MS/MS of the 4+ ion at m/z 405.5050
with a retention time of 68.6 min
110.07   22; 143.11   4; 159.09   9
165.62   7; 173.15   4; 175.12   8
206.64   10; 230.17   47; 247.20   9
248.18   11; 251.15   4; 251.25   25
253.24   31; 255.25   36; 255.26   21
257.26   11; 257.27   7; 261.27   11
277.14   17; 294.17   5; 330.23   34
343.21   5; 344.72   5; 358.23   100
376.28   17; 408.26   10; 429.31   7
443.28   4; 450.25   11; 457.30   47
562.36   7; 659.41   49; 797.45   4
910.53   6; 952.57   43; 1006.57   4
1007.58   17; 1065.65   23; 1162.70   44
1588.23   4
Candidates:
#1 [TMT6plex]-QVPLHRPWK[TMT6plex]: near certain
Calculated mass: 1617.9873 Da
Mass error: +2.2 ppm
Bond coverage: 8 of 8
Explained peaks:
110.07 immonium H
159.09 immonium W
230.17 cleaved tag
251.15 LH internal
294.17 HR internal
330.23 a1
358.23 b1
376.28 y1
408.26 y4++
429.31 a2
457.30 b2
562.36 y2
659.41 y3
952.57 y5
1065.65 y6
1162.70 y7

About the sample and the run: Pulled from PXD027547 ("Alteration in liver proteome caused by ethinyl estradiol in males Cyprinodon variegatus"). This sample is of Cyprinodon variegatus origin. Experimental condition: run type: fraction series; material: liver; sex: male; TMT mix: 5 ethinyl estradiol 100 ng/L pools and 5 solvent control (DMSO) pools; time: 7 days exposure. The digest was prepared with trypsin. Instrument of acquisition: LTQ Orbitrap Elite.